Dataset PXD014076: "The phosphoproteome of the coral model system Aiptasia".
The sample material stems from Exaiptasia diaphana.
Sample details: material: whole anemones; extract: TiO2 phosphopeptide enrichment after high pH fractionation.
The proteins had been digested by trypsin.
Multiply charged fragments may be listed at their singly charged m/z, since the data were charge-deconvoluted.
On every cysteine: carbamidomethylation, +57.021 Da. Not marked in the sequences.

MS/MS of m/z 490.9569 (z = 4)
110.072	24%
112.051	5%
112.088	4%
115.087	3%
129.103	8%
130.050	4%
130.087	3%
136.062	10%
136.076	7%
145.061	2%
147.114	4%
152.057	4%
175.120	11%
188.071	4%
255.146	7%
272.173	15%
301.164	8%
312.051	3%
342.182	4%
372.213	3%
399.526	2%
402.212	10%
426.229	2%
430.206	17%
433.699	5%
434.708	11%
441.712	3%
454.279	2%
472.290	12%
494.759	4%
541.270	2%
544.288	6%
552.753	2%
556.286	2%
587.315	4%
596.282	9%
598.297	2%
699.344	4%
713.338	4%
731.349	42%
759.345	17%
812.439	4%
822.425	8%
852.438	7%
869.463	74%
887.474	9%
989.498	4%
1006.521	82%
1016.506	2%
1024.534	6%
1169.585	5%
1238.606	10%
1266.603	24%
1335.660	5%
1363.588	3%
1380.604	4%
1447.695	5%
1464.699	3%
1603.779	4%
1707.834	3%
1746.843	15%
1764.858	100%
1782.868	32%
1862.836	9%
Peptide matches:
- GSREPS[+79.9663]YHGS[+79.9663]RDSLPR [near certain]
Modified residues: phosphorylation on S6 and phosphorylation on S10
Elemental formula: C74H119N27O32P2
Intensity explained: 45%
Organism: Exaiptasia diaphana
Residues the ladder does not order: G1-S2, P5-Y7, H8-S10, S13-L14
Fragment annotation: 175.120 -> y1 | 272.173 -> y2 | 472.290 -> y4 | 587.315 -> y5 | 372.213 -> y6 2+ | 552.753 -> y9 2+ | 145.061 -> b2 | 301.164 -> b3 | 430.206 -> b4 | 255.146 -> y2-NH3 | 454.279 -> y4-H2O | 812.439 -> y7-H3PO4 | 869.463 -> y8-H3PO4 | 1006.521 -> y9-H3PO4 | 1169.585 -> y10-H3PO4 | 596.282 -> b6-H3PO4 | 759.345 -> b7-H3PO4 | 402.212 -> a4 | 110.072 -> H immonium | 112.088 -> R-NH3 immonium | 136.076 -> Y immonium